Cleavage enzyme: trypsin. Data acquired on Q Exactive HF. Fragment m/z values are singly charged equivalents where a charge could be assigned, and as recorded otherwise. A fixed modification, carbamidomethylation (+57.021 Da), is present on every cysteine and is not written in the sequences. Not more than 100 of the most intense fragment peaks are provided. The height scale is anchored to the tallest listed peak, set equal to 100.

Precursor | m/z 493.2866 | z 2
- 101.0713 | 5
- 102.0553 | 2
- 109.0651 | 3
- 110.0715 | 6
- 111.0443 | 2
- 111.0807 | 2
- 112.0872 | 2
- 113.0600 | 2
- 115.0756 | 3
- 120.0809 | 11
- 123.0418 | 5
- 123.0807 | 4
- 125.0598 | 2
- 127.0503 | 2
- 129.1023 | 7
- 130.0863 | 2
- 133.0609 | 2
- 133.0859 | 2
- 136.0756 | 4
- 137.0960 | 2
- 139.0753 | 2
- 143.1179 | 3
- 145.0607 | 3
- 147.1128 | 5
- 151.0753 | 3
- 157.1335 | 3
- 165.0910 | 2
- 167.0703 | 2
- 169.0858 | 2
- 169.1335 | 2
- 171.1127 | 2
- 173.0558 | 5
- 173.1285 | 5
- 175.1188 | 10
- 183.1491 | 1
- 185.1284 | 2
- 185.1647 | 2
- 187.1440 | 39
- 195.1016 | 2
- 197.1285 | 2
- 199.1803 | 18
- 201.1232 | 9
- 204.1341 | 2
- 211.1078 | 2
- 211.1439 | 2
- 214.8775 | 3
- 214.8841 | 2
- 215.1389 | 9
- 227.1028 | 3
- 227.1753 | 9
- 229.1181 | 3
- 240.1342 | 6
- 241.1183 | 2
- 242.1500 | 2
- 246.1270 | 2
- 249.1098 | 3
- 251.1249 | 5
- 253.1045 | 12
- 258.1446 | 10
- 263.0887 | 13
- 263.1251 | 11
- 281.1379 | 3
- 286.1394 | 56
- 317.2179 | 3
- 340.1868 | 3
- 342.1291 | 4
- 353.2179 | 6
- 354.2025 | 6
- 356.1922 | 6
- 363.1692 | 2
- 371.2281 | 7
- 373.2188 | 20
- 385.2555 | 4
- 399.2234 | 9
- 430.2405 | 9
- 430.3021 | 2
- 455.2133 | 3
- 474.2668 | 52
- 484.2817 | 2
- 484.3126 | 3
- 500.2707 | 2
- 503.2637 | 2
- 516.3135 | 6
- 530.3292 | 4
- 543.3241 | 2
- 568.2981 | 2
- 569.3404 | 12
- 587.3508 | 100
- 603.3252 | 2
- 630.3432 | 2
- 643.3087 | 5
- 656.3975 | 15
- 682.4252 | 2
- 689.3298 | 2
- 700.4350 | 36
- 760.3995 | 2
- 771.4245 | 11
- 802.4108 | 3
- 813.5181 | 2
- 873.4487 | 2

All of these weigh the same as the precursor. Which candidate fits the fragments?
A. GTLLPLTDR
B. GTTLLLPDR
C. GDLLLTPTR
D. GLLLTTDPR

(C)

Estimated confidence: 0.99
Fragment ions:
587.3508  y(5)
286.1394  b(3)
474.2668  y(4)
187.1440  internal LT-CO
700.4350  y(6)
373.2188  y(3)
199.1803  internal LL-CO
569.3404  y(5)-H2O
175.1188  y(1)
258.1446  a(3)
399.2234  b(4)
227.1753  internal LL
201.1232  internal DL-CO
215.1389  internal LT
371.2281  a(4)
356.1922  y(3)-NH3
173.0558  b(2)
229.1181  internal DL
145.0607  a(2)
197.1285  internal LT-H2O
813.5181  y(7)
682.4252  y(6)-H2O
484.2817  precursor-H2O++
112.0872  imm. R-NH3